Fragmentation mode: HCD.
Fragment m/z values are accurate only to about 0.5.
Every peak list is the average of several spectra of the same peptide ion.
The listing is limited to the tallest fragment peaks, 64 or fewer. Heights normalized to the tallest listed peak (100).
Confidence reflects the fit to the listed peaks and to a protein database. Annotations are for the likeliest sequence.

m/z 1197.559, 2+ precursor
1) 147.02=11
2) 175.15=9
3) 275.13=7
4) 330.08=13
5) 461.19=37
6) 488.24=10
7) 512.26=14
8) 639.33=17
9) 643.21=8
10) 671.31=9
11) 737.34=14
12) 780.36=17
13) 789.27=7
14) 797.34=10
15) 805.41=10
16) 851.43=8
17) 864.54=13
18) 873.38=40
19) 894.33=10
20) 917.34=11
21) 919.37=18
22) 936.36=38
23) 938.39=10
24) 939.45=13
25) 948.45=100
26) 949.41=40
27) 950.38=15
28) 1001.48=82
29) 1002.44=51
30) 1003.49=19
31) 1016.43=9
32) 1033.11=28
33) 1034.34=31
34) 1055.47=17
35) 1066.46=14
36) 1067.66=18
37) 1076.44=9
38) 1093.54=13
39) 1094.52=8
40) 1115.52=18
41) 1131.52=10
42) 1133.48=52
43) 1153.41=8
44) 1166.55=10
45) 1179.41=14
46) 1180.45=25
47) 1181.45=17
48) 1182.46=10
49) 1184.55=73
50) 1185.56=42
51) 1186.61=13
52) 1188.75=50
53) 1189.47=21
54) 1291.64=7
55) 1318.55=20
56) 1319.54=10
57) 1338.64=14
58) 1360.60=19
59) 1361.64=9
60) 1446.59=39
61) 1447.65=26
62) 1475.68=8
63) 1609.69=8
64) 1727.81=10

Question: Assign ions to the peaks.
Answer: 147.02 is y1, 330.08 is b3, 461.19 is y5, 512.26 is b5-H2O, 639.33 is a6, 737.34 is y7, 851.43 is y8, 864.54 is y15²⁺, 919.37 is b8, 948.45 is y9, 949.41 is y9 13C, 1016.43 is b9-H2O, 1033.11 is y18²⁺, 1034.34 is b9, 1076.44 is y10, 1188.75 is parent-H2O²⁺, 1189.47 is parent-NH3²⁺, 1318.55 is b11, 1319.54 is b11 13C, 1360.60 is y12, 1361.64 is y12 13C, 1446.59 is b12, 1447.65 is b12 13C, 1475.68 is y13, 1727.81 is y15

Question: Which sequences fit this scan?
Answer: TLDTVHHDDFHQPNFEGGSIK (prob. 99%)

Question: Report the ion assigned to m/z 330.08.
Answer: The peak at m/z 330.08 comes from b3, that is, the first 3 residues (TLD), charge 1+.

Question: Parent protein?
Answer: Phospholipase D alpha 1 (PLD1, Q43270), residues 379 to 399.

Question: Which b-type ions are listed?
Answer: b3, b8, b9, b11 and b12.

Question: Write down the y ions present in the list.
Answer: y1, y5, y7, y8, y9, y10, y12, y13, y15 and y18.